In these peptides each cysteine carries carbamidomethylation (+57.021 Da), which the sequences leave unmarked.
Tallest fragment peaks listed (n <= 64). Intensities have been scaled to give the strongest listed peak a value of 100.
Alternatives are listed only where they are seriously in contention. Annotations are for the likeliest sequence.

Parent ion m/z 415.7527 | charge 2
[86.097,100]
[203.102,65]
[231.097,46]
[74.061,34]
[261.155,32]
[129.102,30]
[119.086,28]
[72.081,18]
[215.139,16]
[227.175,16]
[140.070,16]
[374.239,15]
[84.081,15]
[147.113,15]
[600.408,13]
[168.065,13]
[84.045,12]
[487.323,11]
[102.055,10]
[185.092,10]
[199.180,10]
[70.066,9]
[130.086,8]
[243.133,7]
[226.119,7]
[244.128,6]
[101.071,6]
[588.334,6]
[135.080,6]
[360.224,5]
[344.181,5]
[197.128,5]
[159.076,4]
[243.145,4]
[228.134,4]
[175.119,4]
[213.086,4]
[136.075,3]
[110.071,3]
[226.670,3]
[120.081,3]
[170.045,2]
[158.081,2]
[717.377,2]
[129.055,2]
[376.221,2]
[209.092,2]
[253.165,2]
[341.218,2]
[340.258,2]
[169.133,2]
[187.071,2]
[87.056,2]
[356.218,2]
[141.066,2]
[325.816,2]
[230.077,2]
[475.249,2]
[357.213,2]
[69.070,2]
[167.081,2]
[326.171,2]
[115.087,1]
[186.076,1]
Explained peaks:
147.11 y1+ +K
261.16 y2+ +N
374.24 y3+ +I
487.32 y4+ +L
600.41 y5+ +I
231.10 b2+ +TE
344.18 b3+ +I
129.10 y1-H2O+
130.09 y1-NH3+
243.15 y2-H2O+
244.13 y2-NH3+
357.21 y3-NH3+
213.09 b2-H2O+
326.17 b3-H2O+
74.06 a1+
203.10 a2+
199.18 int(IL-CO)
227.18 int(IL)
228.13 int(IN)
340.26 int(ILI)
341.22 int(LIN)
84.05 imm E-H2O
84.08 imm K-NH3
86.10 imm L/I
87.06 imm N
102.06 imm E
Possible sequences:
- TEILINK - 0.99
Modified residues: none
Monoisotopic mass: 829.4909 Da
Precursor mass error: -0.1 ppm
Intensity explained: 70%
Observed mass: 829.491 Da
Likely interfering peptide: LEIDGGVK [z=2] - b2+ 243.13, b3+ 356.22, y4+ 360.22, y5+ 475.25, y6+ 588.33, y7+ 717.38

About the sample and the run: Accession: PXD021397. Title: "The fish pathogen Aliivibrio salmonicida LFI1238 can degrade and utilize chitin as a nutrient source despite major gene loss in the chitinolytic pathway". The origin of the sample is Aliivibrio salmonicida LFI1238. Sample conditions: strain: LFI1238; medium: minimal medium with 1% beta-chitin as sole carbon source; time: mid-exponential phase. Digest: trypsin. Run on Q Exactive, fragmented with HCD.